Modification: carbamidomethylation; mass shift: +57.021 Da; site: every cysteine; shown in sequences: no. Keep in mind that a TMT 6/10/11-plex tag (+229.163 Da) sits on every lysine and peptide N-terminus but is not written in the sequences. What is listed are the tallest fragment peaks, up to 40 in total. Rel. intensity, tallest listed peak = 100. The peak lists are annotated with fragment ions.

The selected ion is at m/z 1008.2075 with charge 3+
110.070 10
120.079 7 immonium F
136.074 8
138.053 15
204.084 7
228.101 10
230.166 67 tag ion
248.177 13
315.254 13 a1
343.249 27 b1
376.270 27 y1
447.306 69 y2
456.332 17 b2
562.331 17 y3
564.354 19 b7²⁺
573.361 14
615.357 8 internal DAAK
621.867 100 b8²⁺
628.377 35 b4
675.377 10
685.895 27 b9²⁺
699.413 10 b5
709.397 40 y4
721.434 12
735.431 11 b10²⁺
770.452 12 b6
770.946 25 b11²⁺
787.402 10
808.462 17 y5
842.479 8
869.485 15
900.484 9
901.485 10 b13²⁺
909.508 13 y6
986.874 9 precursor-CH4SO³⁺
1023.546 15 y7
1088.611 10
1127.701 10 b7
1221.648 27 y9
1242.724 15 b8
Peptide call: LIGDAAKN(+0.98)QVAM(+15.99)NPTNTVFDAK (99%)
Modifications: deamidation on N8 and oxidation on M12
Chemical formula: C124[13C]12H223N30[15N]3O41S
Monoisotopic mass: 3021.6414 Da
Mass error: -13.5 ppm
Bond coverage: 18 of 21
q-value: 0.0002
Protein match: Heat shock cognate 71 kDa protein (Hspa8, P63017)
Observed mass: 3021.601 Da

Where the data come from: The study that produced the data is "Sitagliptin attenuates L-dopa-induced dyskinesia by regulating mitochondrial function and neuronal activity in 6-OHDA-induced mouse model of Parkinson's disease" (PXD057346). Sample species: Mus musculus. Recorded for this sample: run type: fraction series; material: striatum; mixed conditions: vehicle + L-dopa and sitagliptin + L-dopa; fraction: fraction 07. Digested with trypsin. How were the spectra acquired? On Orbitrap Exploris 240, using HCD.